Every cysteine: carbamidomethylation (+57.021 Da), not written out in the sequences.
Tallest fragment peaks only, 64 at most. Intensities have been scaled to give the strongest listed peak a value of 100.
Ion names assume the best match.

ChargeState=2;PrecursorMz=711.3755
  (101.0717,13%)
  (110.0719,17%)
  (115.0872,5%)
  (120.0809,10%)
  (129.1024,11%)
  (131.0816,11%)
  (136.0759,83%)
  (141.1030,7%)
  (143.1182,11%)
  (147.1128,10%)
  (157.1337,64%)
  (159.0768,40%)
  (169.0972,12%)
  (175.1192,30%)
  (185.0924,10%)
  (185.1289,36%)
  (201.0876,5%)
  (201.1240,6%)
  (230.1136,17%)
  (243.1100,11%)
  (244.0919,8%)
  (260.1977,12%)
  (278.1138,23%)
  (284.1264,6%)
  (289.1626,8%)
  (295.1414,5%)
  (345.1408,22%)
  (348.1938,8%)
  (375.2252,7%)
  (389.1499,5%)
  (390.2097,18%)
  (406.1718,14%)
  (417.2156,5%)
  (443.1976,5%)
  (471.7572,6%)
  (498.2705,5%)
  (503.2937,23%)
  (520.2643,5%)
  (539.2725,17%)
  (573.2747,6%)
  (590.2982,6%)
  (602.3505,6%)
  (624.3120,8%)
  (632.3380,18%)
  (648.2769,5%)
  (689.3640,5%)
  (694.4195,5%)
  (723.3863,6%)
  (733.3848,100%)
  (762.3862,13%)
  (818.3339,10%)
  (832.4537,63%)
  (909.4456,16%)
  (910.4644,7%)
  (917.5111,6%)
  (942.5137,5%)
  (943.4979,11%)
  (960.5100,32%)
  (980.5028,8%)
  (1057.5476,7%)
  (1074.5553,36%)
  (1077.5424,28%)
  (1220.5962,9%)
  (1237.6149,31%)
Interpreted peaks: 733.3848 (y6), 136.0759 (immonium Y), 157.1337 (a2), 832.4537 (y7), 185.1289 (b2), 1074.5553 (y9), 960.5100 (y8), 1237.6149 (y10), 175.1192 (y1), 503.2937 (y4), 278.1138 (int YN), 632.3380 (y5), 390.2097 (y3), 406.1718 (int YNQ), 101.0717 (immonium Q), 243.1100 (int NQ), 1220.5962 (y10-NH3), 289.1626 (y2), 348.1938 (b3), 590.2982 (b5), 471.7572 (y8-H2O(2+)), 201.1240 (int VT), 689.3640 (b6)
Leading candidate: AIYNQVTELTNR (99%)
Cleavages seen: 10 of 11
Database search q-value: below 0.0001
Source protein: Chromosomal replication initiator protein DnaA (dnaA, Q0RUQ4)
Location: 515-526
Organism: Frankia alni

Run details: The sample analysed here came from Frankia alni ACN14a. Experimental condition: strain: ACN14a. Enzymatic digestion was performed using trypsin. Instrument = Q Exactive.